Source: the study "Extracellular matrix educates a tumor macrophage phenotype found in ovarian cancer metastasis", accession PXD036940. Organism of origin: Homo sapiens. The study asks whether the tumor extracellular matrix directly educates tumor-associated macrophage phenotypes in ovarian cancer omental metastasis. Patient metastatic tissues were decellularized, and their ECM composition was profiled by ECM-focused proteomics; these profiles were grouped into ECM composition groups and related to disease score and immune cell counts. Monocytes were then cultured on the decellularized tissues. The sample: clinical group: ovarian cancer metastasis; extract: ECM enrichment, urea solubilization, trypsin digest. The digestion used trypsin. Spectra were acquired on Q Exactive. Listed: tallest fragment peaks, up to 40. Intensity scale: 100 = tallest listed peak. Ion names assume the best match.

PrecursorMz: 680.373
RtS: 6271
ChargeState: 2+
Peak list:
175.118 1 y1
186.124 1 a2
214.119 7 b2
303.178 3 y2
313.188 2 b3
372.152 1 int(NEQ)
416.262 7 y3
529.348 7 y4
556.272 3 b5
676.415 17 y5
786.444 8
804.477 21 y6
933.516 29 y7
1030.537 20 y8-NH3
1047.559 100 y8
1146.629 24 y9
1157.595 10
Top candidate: [Carbamyl]-GIVNEQFLLQR
Estimated confidence: 85%
Also possible: another sequence or form (15%)
Theoretical neutral mass: 1358.7306 Da
Explained intensity: 93%
Bonds covered: 9 of 10
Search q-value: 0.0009
Observed mass: 1358.731 Da